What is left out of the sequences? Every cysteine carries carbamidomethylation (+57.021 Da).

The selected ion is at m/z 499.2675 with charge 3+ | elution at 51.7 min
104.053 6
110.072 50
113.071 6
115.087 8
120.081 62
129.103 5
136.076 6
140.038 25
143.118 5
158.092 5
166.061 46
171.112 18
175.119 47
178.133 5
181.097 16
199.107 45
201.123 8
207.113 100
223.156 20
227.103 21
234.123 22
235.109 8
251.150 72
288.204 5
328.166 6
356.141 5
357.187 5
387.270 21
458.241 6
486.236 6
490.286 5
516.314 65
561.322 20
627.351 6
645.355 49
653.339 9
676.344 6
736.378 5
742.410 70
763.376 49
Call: IHPTFGTPEEVLR
How sure: 99%
Modified residues: none
Molecular formula: C68H106N18O20
Precursor mass error: -1.6 ppm
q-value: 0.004
Peak identities: 175.12 [y(1)]; 288.20 [y(2)]; 387.27 [y(3)]; 516.31 [y(4)]; 645.36 [y(5)]; 742.41 [y(6)]; 251.15 [b(2)]; 653.34 [b(6)]; 158.09 [y(1)-NH3]; 627.35 [y(5)-H2O]; 736.38 [b(7)-H2O]; 223.16 [a(2)]; 171.11 [internal PT-CO]; 181.10 [internal PT-H2O]; 199.11 [internal PT]; 227.10 [internal PE]; 110.07 [immonium H]; 120.08 [immonium F]

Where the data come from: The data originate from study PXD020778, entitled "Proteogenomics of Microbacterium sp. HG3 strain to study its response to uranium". The sample was sourced from Microbacterium sp. Sample details: strain: HG3. The protease here was trypsin. The measurements were made on Q Exactive HF.